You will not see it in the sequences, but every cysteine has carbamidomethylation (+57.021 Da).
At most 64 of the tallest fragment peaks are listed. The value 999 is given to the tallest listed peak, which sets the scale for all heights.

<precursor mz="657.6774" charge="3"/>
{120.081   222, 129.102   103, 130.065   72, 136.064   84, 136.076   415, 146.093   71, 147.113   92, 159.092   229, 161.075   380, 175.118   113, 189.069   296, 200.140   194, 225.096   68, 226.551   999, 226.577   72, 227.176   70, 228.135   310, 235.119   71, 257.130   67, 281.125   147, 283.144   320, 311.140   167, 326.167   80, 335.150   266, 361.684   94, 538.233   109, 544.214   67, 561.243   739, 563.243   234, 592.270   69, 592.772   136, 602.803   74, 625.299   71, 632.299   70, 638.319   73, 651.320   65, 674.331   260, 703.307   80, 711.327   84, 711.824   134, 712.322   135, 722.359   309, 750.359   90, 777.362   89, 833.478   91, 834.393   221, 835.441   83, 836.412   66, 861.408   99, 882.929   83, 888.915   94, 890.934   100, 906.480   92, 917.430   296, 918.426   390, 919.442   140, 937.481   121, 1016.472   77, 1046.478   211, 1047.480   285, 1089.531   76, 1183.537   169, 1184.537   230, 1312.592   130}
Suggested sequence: HSQNALALAQWLEQHPK
Estimated confidence: almost certain, 99%
Molecular formula: C88H135N27O25
Calculated mass: 1970.0122 Da
Intensity explained: 16%
Cleavages seen: 9 of 16
Precursor neutral mass: 1970.010 Da
Order not fixed by the main ion series: H1-S2, Q3-A5, W11-L12, E13-P16
Fragment annotation:
147.113  y1
638.319  y5
937.481  y7
225.096  b2
538.233  b5
651.320  b6
326.167  b6^2
722.359  b7
361.684  b7^2
835.441  b8
906.480  b9
129.102  y1-H2O
335.150  b3-H2O
159.092  Imm-W
Looks chimeric with: GMINIQQHEGWLPECR, charge 3, m/z 656.65; its peaks: y1 175.118, b2 189.069, y4 561.243, y5 674.331, y7 917.430, y9 1183.537

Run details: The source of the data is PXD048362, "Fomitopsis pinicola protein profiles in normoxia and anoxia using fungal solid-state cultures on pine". The sample was obtained from Fomitopsis pinicola. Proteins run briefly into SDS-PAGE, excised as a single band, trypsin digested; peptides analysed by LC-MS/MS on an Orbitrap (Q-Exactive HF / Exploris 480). The protease here was trypsin. The measurements were made on Orbitrap Exploris 480.